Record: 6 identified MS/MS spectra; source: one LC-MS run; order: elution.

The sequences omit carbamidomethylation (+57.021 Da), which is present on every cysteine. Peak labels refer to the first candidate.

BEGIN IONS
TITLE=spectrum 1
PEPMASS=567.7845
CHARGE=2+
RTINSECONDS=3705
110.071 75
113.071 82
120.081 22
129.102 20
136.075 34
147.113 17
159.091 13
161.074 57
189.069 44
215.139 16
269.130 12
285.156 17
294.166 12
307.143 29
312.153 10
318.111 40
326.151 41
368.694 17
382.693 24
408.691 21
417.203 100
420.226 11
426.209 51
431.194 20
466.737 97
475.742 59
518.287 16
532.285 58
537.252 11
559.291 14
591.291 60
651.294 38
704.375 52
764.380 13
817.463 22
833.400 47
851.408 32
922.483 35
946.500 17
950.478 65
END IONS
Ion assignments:
129.10  y1-H2O
147.11  y1
161.07  a2
189.07  b2
285.16  int LGN
307.14  y2
318.11  b3
420.23  y3
431.19  b4
591.29  y5
704.38  y6
817.46  y7
946.50  y8
Candidates, best first: {"GMEILGNLCK": "99%"}
Chemical formula: C47H83N13O15S2 | Calculated mass: 1133.5573 Da | Source protein: AT-rich interactive domain-containing protein 2 (ARID2, Q68CP9) | Neutral mass: 1133.554 Da

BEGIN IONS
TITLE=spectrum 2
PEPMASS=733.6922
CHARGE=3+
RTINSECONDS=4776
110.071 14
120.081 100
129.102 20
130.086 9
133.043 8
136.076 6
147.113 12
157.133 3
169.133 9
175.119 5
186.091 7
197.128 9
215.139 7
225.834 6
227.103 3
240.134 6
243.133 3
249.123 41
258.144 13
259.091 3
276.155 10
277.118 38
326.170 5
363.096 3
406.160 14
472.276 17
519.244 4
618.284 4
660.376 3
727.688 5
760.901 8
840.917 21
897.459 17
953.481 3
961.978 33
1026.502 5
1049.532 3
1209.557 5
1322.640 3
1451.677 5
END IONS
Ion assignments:
120.08  F immonium
129.10  y1-H2O
130.09  y1-NH3
133.04  C(cam) immonium
147.11  y1
169.13  int PV-CO
197.13  int PV
215.14  int TL
227.10  int EP
243.13  int EL
249.12  a2
258.14  y2-H2O
259.09  int EE
276.16  y2
277.12  b2
326.17  int EPV
363.10  int CSD
406.16  b3
472.28  y4
519.24  b4
727.69  precursor-H2O(3+)
760.90  y13(2+)
840.92  y14(2+)
897.46  y15(2+)
961.98  y16(2+)
1026.50  y17(2+)
Candidates, best first: {"FEELCSDLFRSTLEPVEK": "90%"}
Chemical formula: C97H151N23O33S | Calculated mass: 2198.0565 Da | Neutral mass: 2198.055 Da

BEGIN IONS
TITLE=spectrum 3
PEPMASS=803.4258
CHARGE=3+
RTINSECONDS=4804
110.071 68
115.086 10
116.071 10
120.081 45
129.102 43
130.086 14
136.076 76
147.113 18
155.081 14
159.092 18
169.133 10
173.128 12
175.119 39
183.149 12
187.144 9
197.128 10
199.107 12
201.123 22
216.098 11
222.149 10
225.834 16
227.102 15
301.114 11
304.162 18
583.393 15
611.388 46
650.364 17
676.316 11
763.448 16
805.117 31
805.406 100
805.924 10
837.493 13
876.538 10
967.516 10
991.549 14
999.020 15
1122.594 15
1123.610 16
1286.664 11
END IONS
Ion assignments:
120.08  F immonium
129.10  y1-H2O
130.09  y1-NH3
136.08  Y immonium
147.11  y1
583.39  a5
611.39  b5
650.36  y5
763.45  y6
837.49  b7
876.54  y7
991.55  y8
1122.59  y9
1123.61  b10
1286.66  b11
Candidates, best first: {"IRELVPESQAYMDLLAFERK": "90%"}
Chemical formula: C108H174N28O32S | Calculated mass: 2407.2570 Da | Neutral mass: 2407.256 Da

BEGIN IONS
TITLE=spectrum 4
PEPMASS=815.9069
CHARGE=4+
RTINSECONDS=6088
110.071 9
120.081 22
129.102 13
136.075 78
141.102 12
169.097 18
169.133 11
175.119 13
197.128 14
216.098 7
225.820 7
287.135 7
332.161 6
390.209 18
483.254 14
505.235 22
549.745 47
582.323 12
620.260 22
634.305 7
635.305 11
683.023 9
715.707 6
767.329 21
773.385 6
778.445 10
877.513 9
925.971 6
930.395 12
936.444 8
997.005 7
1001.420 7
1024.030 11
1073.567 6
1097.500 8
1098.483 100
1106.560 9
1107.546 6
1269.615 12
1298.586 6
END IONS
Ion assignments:
120.08  F immonium
136.08  Y immonium
175.12  y1
287.14  int TNA
332.16  int PAY
390.21  y3
483.25  int PVTNA
505.24  y4
582.32  int PVTNAV
773.39  b7
925.97  b17(2+)
936.44  b8
1024.03  b19-H2O(2+)
1073.57  b20-H2O(2+)
1097.50  y9
1106.56  b10
1269.62  b11
Candidates, best first: {"MKEIAEAYLGYPVTNAVITVPAYFNDSQR": "90%"}
Chemical formula: C148H226N36O45S | Calculated mass: 3259.6224 Da | Source protein: Heat shock 70 kDa protein 1A (HSPA1A, P0DMV8) | Neutral mass: 3259.598 Da

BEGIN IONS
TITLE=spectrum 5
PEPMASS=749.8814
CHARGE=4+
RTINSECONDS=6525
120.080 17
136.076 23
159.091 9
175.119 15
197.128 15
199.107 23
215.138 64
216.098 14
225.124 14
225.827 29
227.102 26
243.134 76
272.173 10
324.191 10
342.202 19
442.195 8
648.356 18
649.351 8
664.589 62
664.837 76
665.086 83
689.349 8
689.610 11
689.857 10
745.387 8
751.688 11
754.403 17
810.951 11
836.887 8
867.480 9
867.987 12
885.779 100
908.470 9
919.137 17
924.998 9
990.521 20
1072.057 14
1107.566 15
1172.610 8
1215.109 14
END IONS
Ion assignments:
120.08  F immonium
136.08  Y immonium
175.12  y1
197.13  int VP
199.11  int PE-CO
215.14  a2
216.10  int SQ
225.12  b2-H2O
227.10  int PE
243.13  b2
324.19  b3-H2O
342.20  b3
442.20  int PESQ
648.36  y5
664.59  y22(4+)
664.84  y22(4+) 13C
665.09  y22(4+) 13C2
689.35  y23(4+)
745.39  b19(3+)
754.40  y12(2+)
810.95  y13(2+)
867.48  y14(2+)
867.99  y14(2+) 13C
885.78  y22(3+)
925.00  y15(2+)
990.52  y16(2+)
1072.06  y17(2+)
1107.57  y18(2+)
1215.11  y20(2+)
Candidates, best first: {"ELVPESQAYMDLLAFERKLDQTIMR": "99%"}
Chemical formula: C132H214N34O41S2 | Calculated mass: 2995.5147 Da | Neutral mass: 2995.496 Da

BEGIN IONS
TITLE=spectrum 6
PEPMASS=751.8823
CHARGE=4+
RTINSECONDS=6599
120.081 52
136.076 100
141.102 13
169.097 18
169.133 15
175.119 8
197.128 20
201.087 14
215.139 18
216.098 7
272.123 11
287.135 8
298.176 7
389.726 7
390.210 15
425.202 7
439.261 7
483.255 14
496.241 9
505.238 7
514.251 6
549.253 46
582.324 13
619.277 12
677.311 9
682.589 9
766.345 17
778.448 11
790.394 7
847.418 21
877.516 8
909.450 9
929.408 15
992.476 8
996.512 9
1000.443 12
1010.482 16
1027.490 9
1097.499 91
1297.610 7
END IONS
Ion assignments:
120.08  F immonium
136.08  Y immonium
141.10  int PA-CO
169.10  int PA
169.13  int PV-CO
175.12  y1
197.13  int PV
201.09  int AE
215.14  int IT
216.10  int SQ
272.12  int AEA
298.18  int TVP
390.21  y3
505.24  y4
549.25  y9(2+)
619.28  y5
766.35  y6
929.41  y7
1000.44  y8
1097.50  y9
1297.61  y11
Candidates, best first: {"ETAEAYLGQPVKHAVITVPAYFNDSQR": "90%"}
Chemical formula: C135H206N36O42 | Calculated mass: 3003.5090 Da | Source protein: Heat shock 70 kDa protein 6 (HSPA6, P17066) | Neutral mass: 3003.500 Da

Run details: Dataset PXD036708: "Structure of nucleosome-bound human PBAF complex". Sample from Homo sapiens. Structural study of the recombinant 13-subunit human PBAF chromatin remodeling complex bound to an in vitro acetylated nucleosome in the ADP-BeF3 state. Cross-linking mass spectrometry of the PBAF-nucleosome complex supported cryo-EM model building; the three runs are repeat injections of one cross-linked sample. Recorded for this sample: strain: Expi293F; material: purified recombinant PBAF complex bound to acetylated nucleosome; treatment: DSS cross-linking with ADP-BeF3. Proteins were digested with trypsin. Instrument: Q Exactive (fragmentation by HCD).